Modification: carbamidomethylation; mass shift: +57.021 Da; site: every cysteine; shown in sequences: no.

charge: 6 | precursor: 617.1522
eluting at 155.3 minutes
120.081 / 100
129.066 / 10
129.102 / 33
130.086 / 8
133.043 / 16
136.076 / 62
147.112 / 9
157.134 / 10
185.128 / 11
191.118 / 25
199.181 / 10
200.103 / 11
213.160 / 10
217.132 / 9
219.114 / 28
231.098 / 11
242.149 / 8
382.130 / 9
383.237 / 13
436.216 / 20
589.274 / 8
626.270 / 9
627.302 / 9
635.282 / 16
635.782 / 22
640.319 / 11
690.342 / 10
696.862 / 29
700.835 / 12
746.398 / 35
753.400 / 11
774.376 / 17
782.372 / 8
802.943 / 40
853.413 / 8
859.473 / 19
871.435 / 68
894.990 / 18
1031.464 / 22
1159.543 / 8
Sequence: FKDLGEENFKALVLIAFAQYLQQCPFEDHVK (0.99)
Formula: C172H257N41O48S
Calculated mass: 3696.8650 Da
Matched intensity: 90%
Source protein: Albumin (ALB, P02768)
Residues: 35-65
Organism: Homo sapiens
Neutral mass: 3696.870 Da
Order not fixed by the main ion series: F1-E6, E7-A11, F17-Q19, L21-Q22, E27-D28, H29-V30
Peaks accounted for:
ion	m/z
immonium F	120.081
y1-H2O	129.102
y1-NH3	130.086
immonium C(cam)	133.043
immonium Y	136.076
y1	147.112
internal AL-CO	157.134
internal AL	185.128
internal AF-CO	191.118
internal AQ	200.103
internal LV	213.160
internal AF	219.114
internal LQ	242.149
y3	383.237
y7++	436.216
y5	627.302
y10-H2O++	635.282
y10-NH3++	635.782
b11++	640.319
b6	690.342
b12++	696.862
y11++	700.835
b13++	746.398
y6	774.376
y12++	782.372
b14++	802.943
y7-H2O	853.413
b15++	859.473
y7	871.435
b16++	894.990
y8	1031.464
y9	1159.543

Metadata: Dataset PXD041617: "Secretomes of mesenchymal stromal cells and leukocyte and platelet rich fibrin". Taxon: Homo sapiens. Recorded for this sample: material: L-PRF conditioned medium; extract: conditioned medium, 3 kDa ultrafiltration. The proteins had been digested by trypsin. Acquisition details: instrument LTQ Orbitrap Elite, fragmentation HCD.